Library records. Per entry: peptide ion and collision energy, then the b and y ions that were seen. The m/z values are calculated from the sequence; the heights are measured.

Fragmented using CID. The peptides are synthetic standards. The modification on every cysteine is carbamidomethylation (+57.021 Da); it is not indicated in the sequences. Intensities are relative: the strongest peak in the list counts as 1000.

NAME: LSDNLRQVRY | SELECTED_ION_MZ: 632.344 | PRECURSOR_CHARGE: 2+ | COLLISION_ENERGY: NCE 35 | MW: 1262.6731
#m/z (Th)  INTENSITY  label
338.182  43  y2+
437.251  43  y3+
474.772  1000  y7++
532.286  130  y8++
541.807  348  b9++
565.309  109  y4+
575.802  22  y9++
699.378  65  b6+
827.437  43  b7+
926.505  87  b8+

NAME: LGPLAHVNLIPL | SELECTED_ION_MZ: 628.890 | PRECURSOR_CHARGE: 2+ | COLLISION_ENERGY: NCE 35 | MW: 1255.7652
#m/z (Th)  INTENSITY  label
229.155  390  y2+
342.239  30  y3+
458.274  20  b9++
514.816  60  b10++
543.837  20  y10++
563.343  110  b11++
572.348  30  y11++
915.541  50  b9+
1028.625  1000  b10+

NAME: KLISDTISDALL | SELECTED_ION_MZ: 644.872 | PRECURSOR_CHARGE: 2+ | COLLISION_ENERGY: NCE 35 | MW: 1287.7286
#m/z (Th)  INTENSITY  label
245.186  70  y2+
316.223  10  y3+
355.270  60  b3+
442.302  20  b4+
487.264  50  b9++
518.282  70  y5+
522.782  620  b10++
557.329  50  b5+
579.324  1000  b11++
631.366  20  y6+
658.377  20  b6+
732.414  20  y7+
771.461  160  b7+
858.493  40  b8+
934.473  60  y9+
973.520  50  b9+
1044.557  690  b10+
1047.557  10  y10+
1157.641  110  b11+

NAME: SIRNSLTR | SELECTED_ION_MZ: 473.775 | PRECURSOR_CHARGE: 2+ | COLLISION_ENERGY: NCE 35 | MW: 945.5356
#m/z (Th)  INTENSITY  label
175.119  645  y1+
201.123  194  b2+
276.167  183  y2+
279.653  32  b5++
295.666  21  y5++
336.195  65  b6++
357.224  419  b3+
373.717  258  y6++
386.719  118  b7++
389.251  204  y3+
430.259  365  y7++
476.283  32  y4+
558.299  183  b5+
590.326  1000  y5+
671.383  720  b6+
746.427  65  y6+
772.431  860  b7+